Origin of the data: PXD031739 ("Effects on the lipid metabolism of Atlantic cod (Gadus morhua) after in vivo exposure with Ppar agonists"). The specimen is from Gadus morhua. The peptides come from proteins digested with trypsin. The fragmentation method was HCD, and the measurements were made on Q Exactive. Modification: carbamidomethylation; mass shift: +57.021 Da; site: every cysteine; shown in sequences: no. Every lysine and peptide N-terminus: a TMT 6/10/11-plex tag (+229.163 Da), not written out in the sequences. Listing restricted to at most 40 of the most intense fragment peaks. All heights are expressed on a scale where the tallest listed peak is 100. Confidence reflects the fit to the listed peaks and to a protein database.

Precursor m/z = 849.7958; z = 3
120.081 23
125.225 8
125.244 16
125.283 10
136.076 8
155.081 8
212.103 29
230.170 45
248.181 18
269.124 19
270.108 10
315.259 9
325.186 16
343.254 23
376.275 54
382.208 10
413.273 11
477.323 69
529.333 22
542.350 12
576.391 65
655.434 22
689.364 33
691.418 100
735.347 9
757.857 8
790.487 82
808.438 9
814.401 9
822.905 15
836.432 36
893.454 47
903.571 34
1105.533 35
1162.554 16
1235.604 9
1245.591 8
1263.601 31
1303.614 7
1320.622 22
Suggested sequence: IWCFGPDGTGPNLLVDVTK 99%
Modifications: only the fixed ones | Formula: C111[13C]8H185N25[15N]2O32S | Bonds covered: 15 of 18 | Protein match: Tr-type G domain-containing protein (eef2, A0A8C5CQP6) | Neutral mass: 2546.366 Da | Order not shown by the fragments: P6-D7, P11-L13
Assigned peaks: {"y1 +K": 376.275, "y2 +T": 477.323, "y3 +V": 576.391, "y4 +D": 691.418, "y5 +V": 790.487, "y6 +L": 903.571, "b1 +I": 343.254, "b2 +W": 529.333, "b3 +C": 689.364, "b4 +F": 836.432, "b5 +G": 893.454, "b7 +PD": 1105.533, "b8 +G": 1162.554, "b9 +T": 1263.601, "b10 +G": 1320.622, "b9-18": 1245.591, "a1": 315.259, "a4": 808.438, "a9": 1235.604, "GP internal": 155.081, "PN internal": 212.103, "GPN internal": 269.124, "GPD internal": 270.108, "PNL internal": 325.186, "GPNL internal": 382.208, "imm(F)": 120.081, "intact tag": 230.170}